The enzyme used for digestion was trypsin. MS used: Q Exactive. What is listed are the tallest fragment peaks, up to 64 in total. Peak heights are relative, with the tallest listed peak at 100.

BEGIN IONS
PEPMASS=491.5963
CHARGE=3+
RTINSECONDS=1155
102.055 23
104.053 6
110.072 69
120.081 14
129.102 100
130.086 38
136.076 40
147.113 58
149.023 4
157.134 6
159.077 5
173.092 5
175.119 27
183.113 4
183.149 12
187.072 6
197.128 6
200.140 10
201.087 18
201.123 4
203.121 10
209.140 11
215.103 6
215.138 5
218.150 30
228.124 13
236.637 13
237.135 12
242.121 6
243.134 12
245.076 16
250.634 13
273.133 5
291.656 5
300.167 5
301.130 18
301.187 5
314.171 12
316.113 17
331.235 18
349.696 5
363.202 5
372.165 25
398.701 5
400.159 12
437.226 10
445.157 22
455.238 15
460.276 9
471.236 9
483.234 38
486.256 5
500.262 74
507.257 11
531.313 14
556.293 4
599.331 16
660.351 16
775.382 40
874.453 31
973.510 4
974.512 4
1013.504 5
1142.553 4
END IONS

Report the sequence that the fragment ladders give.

At charge 3+, a precursor m/z of 491.5963 gives a neutral mass of 1471.767 Da.

The y series goes from the C-terminus, and its starting value is water plus a proton (19.018):
y1 147.113: +128.095 = K
y2 218.150: +71.037 = A
y3 331.235: +113.085 = L/I
y4 460.276: +129.041 = E
y5 531.313: +71.037 = A
y6 660.351: +129.038 = E
y7 775.382: +115.031 = D
y8 874.453: +99.071 = V
y9 973.510: +99.057 = V
Step from the last y ion to MH+: 499.26 = a gap, not read here

Take a proton (1.007) as the start and read the b series from the N-terminus:
b2 200.140: +199.133 = perhaps A + K (order unknown)
b3 363.202: +163.062 = Y
b4 500.262: +137.060 = H
b5 599.331: +99.069 = V
b? 1013.504: +414.173 = a gap, not read here
b? 1142.553: +129.049 = E
Subtract the last b ion from the whole peptide (MH+, less water): 312.21 = a gap consistent with R + R

What the steps support is (199.133 Da)YHVVDEAELAK; they leave the rest open. Any L could be I.

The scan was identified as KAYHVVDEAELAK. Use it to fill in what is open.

KA accounts for the 199.133 gap (calc. 199.132).
The whole peptide comes to 1471.767 Da, against 1471.767 measured.

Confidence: 0.99
Annotation:
| m/z | ion |
|---|---|
| 102.055 | immonium E |
| 110.072 | immonium H |
| 129.102 | y1-H2O |
| 130.086 | y1-NH3 |
| 136.076 | immonium Y |
| 147.113 | y1 |
| 173.092 | internal-EA-CO |
| 183.113 | b2-NH3 |
| 200.140 | b2 |
| 201.087 | internal-EA |
| 201.123 | y2-NH3 |
| 209.140 | internal-HV-CO |
| 215.103 | internal-VD |
| 215.138 | internal-EL-CO |
| 218.150 | y2 |
| 237.135 | internal-HV |
| 242.121 | b4-NH3 2+ |
| 243.134 | internal-EL |
| 245.076 | internal-DE |
| 250.634 | b4 2+ |
| 273.133 | internal-YH-CO |
| 291.656 | b5-NH3 2+ |
| 300.167 | b5 2+ |
| 301.130 | internal-YH |
| 314.171 | internal-VVD |
| 316.113 | internal-DEA |
| 331.235 | y3 |
| 363.202 | b3 |
| 372.165 | internal-AYH |
| 398.701 | b7-NH3 2+ |
| 445.157 | internal-DEAE |
| 460.276 | y4 |
| 471.236 | internal-AYHV |
| 483.234 | b4-NH3 |
| 500.262 | b4 |
| 507.257 | b9 2+ |
| 531.313 | y5 |
| 599.331 | b5 |
| 660.351 | y6 |
| 775.382 | y7 |
| 874.453 | y8 |
| 973.510 | y9 |
| 974.512 | y9 isotope |
| 1013.504 | b9 |
| 1142.553 | b10 |